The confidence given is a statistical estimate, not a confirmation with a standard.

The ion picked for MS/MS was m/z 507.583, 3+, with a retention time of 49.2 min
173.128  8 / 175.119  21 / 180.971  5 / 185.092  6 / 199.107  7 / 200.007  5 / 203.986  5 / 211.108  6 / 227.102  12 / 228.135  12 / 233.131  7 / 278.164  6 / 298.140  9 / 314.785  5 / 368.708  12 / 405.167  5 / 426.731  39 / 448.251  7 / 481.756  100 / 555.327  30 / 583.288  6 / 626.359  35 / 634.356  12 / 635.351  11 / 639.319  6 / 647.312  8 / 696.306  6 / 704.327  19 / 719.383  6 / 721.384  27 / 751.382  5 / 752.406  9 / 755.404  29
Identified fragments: 175.119 -> y1, 368.708 -> y5++, 481.756 -> y7++, 647.312 -> y10++, 704.327 -> y11++, 228.135 -> b2, 719.383 -> y5-NH3, 211.108 -> b2-NH3, 199.107 -> internal PE-CO, 227.102 -> internal PE
ID: INESDPEYLRER
Confidence: 90%
Chemical formula: C64H101N19O24
Monoisotopic mass: 1519.7267 Da
Matched intensity: 42%
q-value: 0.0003
Protein match: Gamma-adducin (Add3, Q9QYB5)
Taxon: Mus musculus
Observed mass: 1519.727 Da
Stretches of unproven order: E3-D5, P6-E7, Y8-E11

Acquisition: Sample species: Mus musculus. Cleavage enzyme: trypsin. The spectra come from Orbitrap Exploris 480, and fragmentation was by HCD.